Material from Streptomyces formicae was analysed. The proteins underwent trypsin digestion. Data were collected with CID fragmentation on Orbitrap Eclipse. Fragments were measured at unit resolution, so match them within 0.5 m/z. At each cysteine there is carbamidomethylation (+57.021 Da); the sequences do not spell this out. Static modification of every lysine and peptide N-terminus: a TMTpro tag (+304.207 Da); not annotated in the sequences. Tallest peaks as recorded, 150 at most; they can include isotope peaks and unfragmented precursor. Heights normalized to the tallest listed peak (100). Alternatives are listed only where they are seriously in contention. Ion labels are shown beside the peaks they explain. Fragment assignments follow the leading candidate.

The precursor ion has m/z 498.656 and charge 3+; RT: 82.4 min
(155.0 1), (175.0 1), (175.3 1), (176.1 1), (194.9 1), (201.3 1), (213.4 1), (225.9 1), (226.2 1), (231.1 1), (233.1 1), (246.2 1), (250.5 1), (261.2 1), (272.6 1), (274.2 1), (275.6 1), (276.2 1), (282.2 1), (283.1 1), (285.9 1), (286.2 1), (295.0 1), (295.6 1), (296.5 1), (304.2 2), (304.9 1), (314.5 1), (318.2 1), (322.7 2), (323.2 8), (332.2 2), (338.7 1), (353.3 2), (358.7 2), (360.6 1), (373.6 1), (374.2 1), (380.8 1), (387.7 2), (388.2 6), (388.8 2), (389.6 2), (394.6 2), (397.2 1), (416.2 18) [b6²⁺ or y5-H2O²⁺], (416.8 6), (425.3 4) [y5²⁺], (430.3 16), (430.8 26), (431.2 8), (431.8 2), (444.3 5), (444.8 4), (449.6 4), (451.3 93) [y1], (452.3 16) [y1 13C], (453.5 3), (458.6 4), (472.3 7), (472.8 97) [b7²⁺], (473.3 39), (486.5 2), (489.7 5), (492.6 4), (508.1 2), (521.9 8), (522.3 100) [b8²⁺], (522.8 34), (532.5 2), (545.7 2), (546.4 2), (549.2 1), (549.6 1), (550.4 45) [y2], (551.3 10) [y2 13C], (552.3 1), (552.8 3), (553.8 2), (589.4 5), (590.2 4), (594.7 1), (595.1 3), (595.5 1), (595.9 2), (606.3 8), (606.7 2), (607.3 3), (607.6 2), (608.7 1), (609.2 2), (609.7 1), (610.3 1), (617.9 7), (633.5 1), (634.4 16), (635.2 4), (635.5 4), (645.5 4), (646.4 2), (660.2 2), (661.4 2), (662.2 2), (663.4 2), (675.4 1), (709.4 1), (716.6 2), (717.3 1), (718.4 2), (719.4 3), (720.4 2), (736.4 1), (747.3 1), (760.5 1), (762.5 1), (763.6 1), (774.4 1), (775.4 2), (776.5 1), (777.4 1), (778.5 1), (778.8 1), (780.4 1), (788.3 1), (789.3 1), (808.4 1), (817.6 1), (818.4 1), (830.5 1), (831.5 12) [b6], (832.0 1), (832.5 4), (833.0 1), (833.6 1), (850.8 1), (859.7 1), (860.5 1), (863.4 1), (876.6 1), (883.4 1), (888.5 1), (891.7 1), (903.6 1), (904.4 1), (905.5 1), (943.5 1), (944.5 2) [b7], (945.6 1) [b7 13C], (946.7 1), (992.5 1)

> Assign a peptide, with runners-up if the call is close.
1. GALVADLVK: high, 99%

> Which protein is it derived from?
Bifunctional uridylyltransferase/uridylyl-removing enzyme (glnD, A0A291QGY9), residues 571 to 579.